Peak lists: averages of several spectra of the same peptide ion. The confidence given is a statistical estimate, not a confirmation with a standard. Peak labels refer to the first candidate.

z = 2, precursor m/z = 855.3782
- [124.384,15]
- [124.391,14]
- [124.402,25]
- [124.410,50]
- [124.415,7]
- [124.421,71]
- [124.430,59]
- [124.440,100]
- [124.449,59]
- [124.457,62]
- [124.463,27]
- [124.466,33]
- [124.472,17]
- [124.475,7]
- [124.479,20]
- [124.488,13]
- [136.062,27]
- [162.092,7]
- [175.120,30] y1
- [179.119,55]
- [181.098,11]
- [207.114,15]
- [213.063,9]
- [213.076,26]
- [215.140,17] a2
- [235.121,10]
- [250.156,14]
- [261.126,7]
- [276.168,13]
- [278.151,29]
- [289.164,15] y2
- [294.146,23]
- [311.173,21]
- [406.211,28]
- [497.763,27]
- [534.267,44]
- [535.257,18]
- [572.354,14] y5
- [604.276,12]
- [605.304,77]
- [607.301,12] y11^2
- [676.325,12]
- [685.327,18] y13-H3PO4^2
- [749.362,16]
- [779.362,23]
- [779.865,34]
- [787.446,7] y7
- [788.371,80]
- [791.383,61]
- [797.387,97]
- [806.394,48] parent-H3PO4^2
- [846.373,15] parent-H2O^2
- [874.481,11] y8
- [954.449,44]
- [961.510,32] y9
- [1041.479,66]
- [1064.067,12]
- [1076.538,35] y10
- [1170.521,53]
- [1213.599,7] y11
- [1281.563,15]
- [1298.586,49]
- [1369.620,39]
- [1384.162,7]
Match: EISS[+79.9663]HDSSTNGLINR 60%; alternatively EIS[+79.9663]SHDSSTNGLINR 40%
The peaks do not settle the modification site.
Protein match: Glucose-6-phosphate isomerase (pgi, P0A6T1)

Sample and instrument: The sample was obtained from Escherichia coli. Fragmented by HCD.